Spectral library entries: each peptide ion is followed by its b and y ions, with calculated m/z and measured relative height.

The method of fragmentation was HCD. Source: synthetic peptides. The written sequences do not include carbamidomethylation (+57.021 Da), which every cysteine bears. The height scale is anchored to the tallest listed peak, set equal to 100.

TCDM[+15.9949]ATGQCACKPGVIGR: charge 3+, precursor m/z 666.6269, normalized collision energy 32
175.119	4	y1+
232.140	11	y2+
262.086	32	b2+
299.687	4	y6++
345.224	10	y3+
363.735	3	y7++
377.113	19	b3+
443.750	1	y8++
479.269	3	y9++
501.314	6	y5+
524.148	6	b4+
559.284	14	y10++
595.185	4	b5+
598.367	100	y6+
623.313	6	y11++
651.824	46	y12++
696.233	1	b6+
702.348	69	y13++
726.462	13	y7+
737.866	61	y14++
811.384	23	y15++
868.897	62	y16++
886.493	16	y8+
948.913	3	y17++
957.530	13	y9+
1117.561	12	y10+
1302.641	6	y12+
1403.688	1	y13+

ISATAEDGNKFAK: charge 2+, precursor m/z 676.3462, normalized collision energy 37
147.113	45	y1+
201.123	63	b2+
218.150	32	y2+
272.160	15	b3+
365.218	50	y3+
373.208	10	b4+
390.206	8	y7++
454.727	11	y8++
490.246	23	y9++
493.313	31	y4+
540.770	39	y10++
573.288	4	b6+
576.288	17	y11++
607.356	9	y5+
619.804	21	y12++
664.378	89	y6+
745.336	15	b8+
779.405	84	y7+
908.447	93	y8+
979.484	100	y9+
1080.532	57	y10+
1134.543	9	b11+
1151.569	34	y11+
1238.601	37	y12+

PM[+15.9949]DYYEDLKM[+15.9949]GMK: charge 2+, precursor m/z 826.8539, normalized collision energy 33
147.113	25	y1+
245.095	100	b2+
360.122	98	b3+
482.210	16	y4+
523.186	14	b4+
686.249	16	b5+
723.389	18	y6+
838.416	23	y7+
967.459	49	y8+
1130.522	26	y9+
1293.585	14	y10+
1408.612	24	y11+

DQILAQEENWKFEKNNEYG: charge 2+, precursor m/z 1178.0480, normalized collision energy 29
239.103	2	y2+
244.093	100	b2+
357.177	85	b3+
368.145	1	y3+
470.261	27	b4+
482.188	1	y4+
541.298	17	b5+
596.231	3	y5+
669.357	5	b6+
724.326	14	y6+
779.352	1	y12++
798.399	7	b7+
816.389	1	b13++
843.873	1	y13++
853.369	8	y7+
907.903	4	y14++
927.442	4	b8+
937.458	6	b15++
943.421	10	y15++
994.479	6	b16++
999.963	12	y16++
1000.437	17	y8+
1041.485	3	b9+
1056.505	8	y17++
1059.000	11	b17++
1120.535	5	y18++
1128.532	11	y9+
1140.532	6	b18++
1227.564	5	b10+
1314.611	5	y10+
1428.654	3	y11+
1502.727	1	b12+
1557.697	1	y12+

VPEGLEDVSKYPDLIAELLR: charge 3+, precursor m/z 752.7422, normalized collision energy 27
175.119	7	y1+
197.128	17	b2+
288.203	2	y2+
326.171	17	b3+
357.729	1	y6++
383.193	4	b4+
401.287	7	y3+
496.277	10	b5+
520.311	62	y9++
527.774	3	b10++
530.330	10	y4+
601.367	45	y5+
601.843	36	y10++
609.306	29	b11++
625.319	6	b6+
657.832	6	b12++
665.890	4	y11++
709.406	10	y12++
714.451	28	y6+
715.346	13	b13++
740.346	16	b7+
758.940	9	y13++
771.888	12	b14++
816.454	14	y14++
827.535	21	y7+
828.430	7	b15++
839.415	15	b8+
863.949	3	b16++
880.975	25	y15++
926.447	10	b9+
928.470	5	b17++
937.517	6	y16++
942.562	13	y8+
966.028	39	y17++
1030.549	47	y18++
1039.615	100	y9+
1054.542	20	b10+
1079.076	25	y19++
1202.678	18	y10+
1217.605	19	b11+
1330.773	2	y11+
1417.805	2	y12+